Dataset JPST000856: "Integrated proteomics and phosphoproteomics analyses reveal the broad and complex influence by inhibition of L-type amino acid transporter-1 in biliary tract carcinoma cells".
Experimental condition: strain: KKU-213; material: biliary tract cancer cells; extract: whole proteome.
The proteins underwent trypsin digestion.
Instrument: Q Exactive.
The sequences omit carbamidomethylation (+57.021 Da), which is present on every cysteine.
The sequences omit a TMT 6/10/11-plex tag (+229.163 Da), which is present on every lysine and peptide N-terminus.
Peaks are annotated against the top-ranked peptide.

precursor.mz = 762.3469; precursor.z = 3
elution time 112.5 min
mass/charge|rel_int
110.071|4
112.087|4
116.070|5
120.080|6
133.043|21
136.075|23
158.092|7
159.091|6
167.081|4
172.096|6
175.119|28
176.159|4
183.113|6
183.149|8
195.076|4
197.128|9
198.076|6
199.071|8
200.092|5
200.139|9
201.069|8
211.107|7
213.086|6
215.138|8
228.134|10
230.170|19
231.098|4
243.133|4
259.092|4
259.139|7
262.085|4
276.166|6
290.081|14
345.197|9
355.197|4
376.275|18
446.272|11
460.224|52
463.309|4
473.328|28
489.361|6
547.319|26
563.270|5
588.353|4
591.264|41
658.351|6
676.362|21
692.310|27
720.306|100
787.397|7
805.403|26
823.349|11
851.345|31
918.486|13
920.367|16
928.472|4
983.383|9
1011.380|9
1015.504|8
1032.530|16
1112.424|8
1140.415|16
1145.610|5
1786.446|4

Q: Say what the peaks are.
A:
ion	m/z
Imm-R-17	112.087
Imm-C(cam)	133.043
y(1)-17	158.092
y(1)	175.119
internal LT-18	197.128
internal LN-28	200.139
internal ET-18	213.086
internal LT	215.138
internal LN	228.134
whole tag	230.170
internal ET	231.098
internal EL	243.133
internal EE	259.092
y(2)-17	259.139
internal CE-28	262.085
y(2)	276.166
internal CE	290.081
b(1)	345.197
y(4)	446.272
b(2)	460.224
y(5)	547.319
a(3)	563.270
b(3)	591.264
y(6)-18	658.351
y(6)	676.362
a(4)	692.310
b(4)	720.306
y(7)-18	787.397
y(7)	805.403
a(5)	823.349
b(5)	851.345
y(8)	918.486
a(6)	983.383
b(6)	1011.380
y(9)-17	1015.504
y(9)	1032.530
a(7)	1112.424
b(7)	1140.415
y(10)	1145.610

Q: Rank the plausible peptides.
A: DDMEMCELNLEETGLTR
Estimated confidence: 0.99

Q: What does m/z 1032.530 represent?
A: m/z 1032.530 is labelled y(9), which refers to the last 9 residues (NLEETGLTR), charge 1+.

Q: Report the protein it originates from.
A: Unconventional myosin-VI (MYO6, Q9UM54), residues 1231 to 1247.

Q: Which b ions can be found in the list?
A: b1, b2, b3, b4, b5, b6 and b7.